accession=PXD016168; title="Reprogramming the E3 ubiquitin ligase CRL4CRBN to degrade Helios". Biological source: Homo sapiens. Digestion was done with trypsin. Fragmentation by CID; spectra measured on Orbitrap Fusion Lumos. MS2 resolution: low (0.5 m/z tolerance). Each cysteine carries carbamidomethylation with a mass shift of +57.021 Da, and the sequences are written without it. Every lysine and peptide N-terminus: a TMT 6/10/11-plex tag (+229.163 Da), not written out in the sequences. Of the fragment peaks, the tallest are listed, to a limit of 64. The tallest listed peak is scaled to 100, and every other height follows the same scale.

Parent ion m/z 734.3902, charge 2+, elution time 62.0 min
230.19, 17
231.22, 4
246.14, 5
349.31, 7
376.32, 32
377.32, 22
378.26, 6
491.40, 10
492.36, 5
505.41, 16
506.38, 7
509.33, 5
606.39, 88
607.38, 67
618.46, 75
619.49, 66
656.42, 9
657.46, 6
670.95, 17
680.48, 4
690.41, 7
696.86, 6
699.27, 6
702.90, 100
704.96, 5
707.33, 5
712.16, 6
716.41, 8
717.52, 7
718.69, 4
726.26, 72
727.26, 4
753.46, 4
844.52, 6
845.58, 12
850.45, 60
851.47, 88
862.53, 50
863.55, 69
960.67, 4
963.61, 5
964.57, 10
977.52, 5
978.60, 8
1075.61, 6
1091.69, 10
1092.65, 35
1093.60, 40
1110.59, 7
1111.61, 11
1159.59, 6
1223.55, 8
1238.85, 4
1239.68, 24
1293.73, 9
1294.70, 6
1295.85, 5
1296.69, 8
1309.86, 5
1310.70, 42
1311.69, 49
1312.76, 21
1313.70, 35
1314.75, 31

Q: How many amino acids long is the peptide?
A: Residues: 8.

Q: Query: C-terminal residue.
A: Lysine [K].

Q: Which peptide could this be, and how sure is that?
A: FNDEDIEK (near certain, 99%)

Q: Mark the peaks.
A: {"349.31": "a1", "376.32": "y1", "377.32": "b1", "378.26": "b1 13C", "491.40": "b2", "505.41": "y2", "506.38": "y2 13C", "606.39": "b3", "618.46": "y3", "707.33": "a4", "716.41": "y4-17", "726.26": "prec-17^2", "844.52": "y5-18", "845.58": "y5-17", "850.45": "b5", "862.53": "y5", "963.61": "b6", "977.52": "y6", "1075.61": "b7-17", "1091.69": "y7", "1092.65": "b7"}

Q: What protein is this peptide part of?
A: Ubiquitin carboxyl-terminal hydrolase 48 (USP48, Q86UV5), residues 369 to 376.

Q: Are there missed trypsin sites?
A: None present.

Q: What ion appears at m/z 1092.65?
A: The ion at m/z 1092.65 is b7, corresponding to the first 7 residues (FNDEDIE), charge 1+.